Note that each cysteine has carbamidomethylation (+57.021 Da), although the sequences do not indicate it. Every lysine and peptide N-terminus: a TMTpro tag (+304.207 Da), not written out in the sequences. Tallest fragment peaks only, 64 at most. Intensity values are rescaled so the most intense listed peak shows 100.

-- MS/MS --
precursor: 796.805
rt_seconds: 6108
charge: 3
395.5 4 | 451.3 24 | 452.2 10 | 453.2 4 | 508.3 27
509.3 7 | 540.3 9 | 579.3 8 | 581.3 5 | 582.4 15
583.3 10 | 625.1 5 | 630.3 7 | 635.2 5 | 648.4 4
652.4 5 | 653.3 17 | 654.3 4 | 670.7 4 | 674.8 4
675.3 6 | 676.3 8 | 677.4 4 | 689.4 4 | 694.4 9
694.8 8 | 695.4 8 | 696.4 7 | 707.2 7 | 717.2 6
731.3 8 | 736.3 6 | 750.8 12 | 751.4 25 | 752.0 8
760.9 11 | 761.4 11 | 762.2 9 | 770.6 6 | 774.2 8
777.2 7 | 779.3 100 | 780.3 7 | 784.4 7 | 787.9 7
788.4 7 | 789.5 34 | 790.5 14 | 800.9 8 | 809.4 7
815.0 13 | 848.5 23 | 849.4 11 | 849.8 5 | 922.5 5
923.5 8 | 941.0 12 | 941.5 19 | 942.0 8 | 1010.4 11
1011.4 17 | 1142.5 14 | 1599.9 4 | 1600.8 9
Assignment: FEPGIPVDVELVPLAGK (confidence 90%)
Chemical formula: C100[13C]14H184N20[15N]4O30
Matched intensity: 32%
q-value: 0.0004
From protein: Urease subunit beta (ureB, A0A291Q1B3)
Position in protein: 83-99
Precursor neutral mass: 2387.393 Da
Ion assignments: y5 = 789.5 | y2 = 508.3 | b11++ = 751.4 | y1 = 451.3 | b5 = 848.5 | b15++ = 941.5 | y5 isotope = 790.5 | b5 isotope = 849.4 | b10++ = 694.4 | b12++ = 800.9 | y3 = 579.3 | y2 isotope = 509.3 | b2 = 581.3 | y5++ = 395.5 | b12 = 1599.9

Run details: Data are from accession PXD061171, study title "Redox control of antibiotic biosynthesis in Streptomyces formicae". The sample analysed here came from Streptomyces formicae. The sample: material: whole-cell biomass; medium: SFM agar; time: 5 days growth. Cleaved with trypsin. Fragmentation was carried out by CID, with Orbitrap Eclipse as the instrument. Expect fragment mass errors of up to 0.5 m/z.